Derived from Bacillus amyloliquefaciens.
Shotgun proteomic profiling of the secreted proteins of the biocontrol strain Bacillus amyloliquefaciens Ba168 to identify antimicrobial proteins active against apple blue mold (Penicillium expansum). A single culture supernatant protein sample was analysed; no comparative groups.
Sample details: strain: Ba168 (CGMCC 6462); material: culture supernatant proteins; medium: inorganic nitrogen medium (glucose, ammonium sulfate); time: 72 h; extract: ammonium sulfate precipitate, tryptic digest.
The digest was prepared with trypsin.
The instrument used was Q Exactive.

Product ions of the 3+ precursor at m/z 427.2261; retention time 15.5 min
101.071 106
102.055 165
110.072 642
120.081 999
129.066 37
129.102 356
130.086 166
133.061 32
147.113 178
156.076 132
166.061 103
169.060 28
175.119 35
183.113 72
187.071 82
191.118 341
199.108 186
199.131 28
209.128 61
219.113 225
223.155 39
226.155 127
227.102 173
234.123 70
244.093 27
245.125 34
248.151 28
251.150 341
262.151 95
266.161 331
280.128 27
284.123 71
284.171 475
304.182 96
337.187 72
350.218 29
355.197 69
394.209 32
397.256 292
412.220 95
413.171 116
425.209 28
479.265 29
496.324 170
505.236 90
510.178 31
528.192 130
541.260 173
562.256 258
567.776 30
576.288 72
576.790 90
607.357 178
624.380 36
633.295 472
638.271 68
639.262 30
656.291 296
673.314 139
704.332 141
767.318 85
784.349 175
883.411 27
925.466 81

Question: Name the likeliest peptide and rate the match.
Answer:
  KPEGEDQVIHK [very high, 99%]

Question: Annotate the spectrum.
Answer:
- 101.071: Imm-Q
- 102.055: Imm-E
- 110.072: Imm-H
- 129.102: y1-H2O
- 130.086: y1-NH3
- 147.113: y1
- 199.131: y3++
- 209.128: b2-NH3
- 226.155: b2
- 266.161: y2-H2O
- 284.123: internal PEG
- 284.171: y2
- 304.182: y5-NH3++
- 337.187: b3-H2O
- 350.218: internal VIH
- 355.197: b3
- 394.209: b4-H2O
- 397.256: y3
- 412.220: b4
- 496.324: y4
- 528.192: internal PEGED
- 541.260: b5
- 567.776: y10-NH3++
- 576.288: y10++
- 576.790: y10++ isotope
- 607.357: y5-NH3
- 624.380: y5
- 638.271: b6-H2O
- 639.262: b6-NH3
- 656.291: b6
- 767.318: b7-NH3
- 784.349: b7
- 883.411: b8
- 925.466: y8

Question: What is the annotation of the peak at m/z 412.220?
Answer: It is b4 at m/z 412.220: the first 4 residues (KPEG), charge 1+.

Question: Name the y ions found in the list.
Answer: y1, y2, y3, y4, y5, y8 and y10.

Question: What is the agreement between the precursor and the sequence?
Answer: The calculated m/z equals 427.2262; accordingly, the error equals -0.3 ppm.

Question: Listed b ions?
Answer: b2, b3, b4, b5, b6, b7 and b8.